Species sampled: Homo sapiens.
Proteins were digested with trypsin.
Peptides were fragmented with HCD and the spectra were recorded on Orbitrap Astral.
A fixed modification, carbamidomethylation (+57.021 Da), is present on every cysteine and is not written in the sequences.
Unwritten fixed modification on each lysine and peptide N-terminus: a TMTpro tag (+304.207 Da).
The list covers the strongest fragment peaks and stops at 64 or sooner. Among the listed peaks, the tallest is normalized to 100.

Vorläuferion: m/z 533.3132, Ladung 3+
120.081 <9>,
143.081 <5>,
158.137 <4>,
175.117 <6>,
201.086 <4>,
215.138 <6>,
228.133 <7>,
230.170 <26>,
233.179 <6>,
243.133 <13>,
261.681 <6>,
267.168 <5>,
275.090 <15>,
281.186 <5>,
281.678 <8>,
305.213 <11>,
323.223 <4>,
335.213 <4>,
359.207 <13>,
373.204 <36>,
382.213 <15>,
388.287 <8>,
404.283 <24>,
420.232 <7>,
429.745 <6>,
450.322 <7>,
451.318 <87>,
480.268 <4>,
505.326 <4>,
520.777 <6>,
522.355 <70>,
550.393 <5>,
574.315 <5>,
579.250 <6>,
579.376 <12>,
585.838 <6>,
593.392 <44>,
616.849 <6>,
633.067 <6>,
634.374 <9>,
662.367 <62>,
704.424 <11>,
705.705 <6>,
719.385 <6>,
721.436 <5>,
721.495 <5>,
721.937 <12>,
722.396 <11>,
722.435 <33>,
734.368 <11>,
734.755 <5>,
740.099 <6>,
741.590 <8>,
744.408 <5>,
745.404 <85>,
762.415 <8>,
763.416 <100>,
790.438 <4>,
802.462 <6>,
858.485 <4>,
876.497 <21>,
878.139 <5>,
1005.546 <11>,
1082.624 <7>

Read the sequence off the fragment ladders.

Precursor m/z 533.3132 at 3+ works out to 1596.918 Da neutral mass.

Starting from water plus a proton (19.018), the y series reads from the C-terminus:
y1 451.318: +432.300 = K(+304.21)
y2 522.355: +71.037 = A
y3 593.392: +71.037 = A
y4 722.435: +129.043 = E
MH+ exceeds the last y ion by 875.49, corresponding to a gap of unknown composition

From the N-terminus, the b series, with one proton (1.007) as its origin:
b1 404.283: +403.276 = V with the terminal +304.21
b3 662.367: +258.084 = a mass that would fit E + E
b4 763.416: +101.049 = T
b5 876.497: +113.081 = L/I
b6 1005.546: +129.049 = E
Remainder from the last b ion to MH+ minus water: 574.37 = a gap of unknown composition

Combined: V<258.084>TLEAAK. These steps give only the mass of each gap. Leu and Ile weigh the same, so both are written L.

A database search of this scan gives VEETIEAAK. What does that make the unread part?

258.084 Da is EE, whose residues add up to 258.085.
Whole peptide: calculated 1596.922 Da, measured 1596.918.

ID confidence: secure, 99%
Peak assignments: 451.32 [y1], 522.36 [y2], 261.68 [y2 2+], 593.39 [y3], 722.44 [y4], 404.28 [b1], 662.37 [b3], 763.42 [b4], 876.50 [b5], 1005.55 [b6], 704.42 [y4-H2O], 745.40 [b4-H2O], 858.49 [b5-H2O], 505.33 [a2], 634.37 [a3], 143.08 [int. AA], 201.09 [int. EA], 215.14 [int. TI], 243.13 [int. IE], 305.21 [intact tag]